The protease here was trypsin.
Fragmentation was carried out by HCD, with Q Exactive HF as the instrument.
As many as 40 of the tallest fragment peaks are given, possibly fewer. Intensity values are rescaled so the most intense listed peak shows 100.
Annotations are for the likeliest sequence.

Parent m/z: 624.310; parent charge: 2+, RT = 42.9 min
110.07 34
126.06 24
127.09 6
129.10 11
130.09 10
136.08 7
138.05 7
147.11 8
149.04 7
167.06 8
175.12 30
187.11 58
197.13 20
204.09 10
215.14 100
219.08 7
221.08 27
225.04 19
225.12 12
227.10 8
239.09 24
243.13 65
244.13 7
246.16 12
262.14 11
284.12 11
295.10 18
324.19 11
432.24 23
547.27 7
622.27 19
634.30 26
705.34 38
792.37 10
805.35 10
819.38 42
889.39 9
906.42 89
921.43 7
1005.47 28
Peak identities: 215.14: a2, 906.42: y9, 243.13: b2, 187.11: int(VS), 819.38: y8, 705.34: y7, 1005.47: y10, 634.30: y6, 432.24: y4, 225.12: b2-H2O, 324.19: b3-H2O, 262.14: y2, 129.10: y1-H2O, 130.09: y1-NH3, 889.39: y9-NH3, 147.11: y1, 547.27: y5, 244.13: y2-H2O
Best match: ELVSNASDAVDK [very high, 99%]
PTMs: none
Formula: C51H86N14O22
Calculated mass: 1246.6041 Da
Share of listed intensity explained: 63%
Stretches of unproven order: E1-L2, A9-V10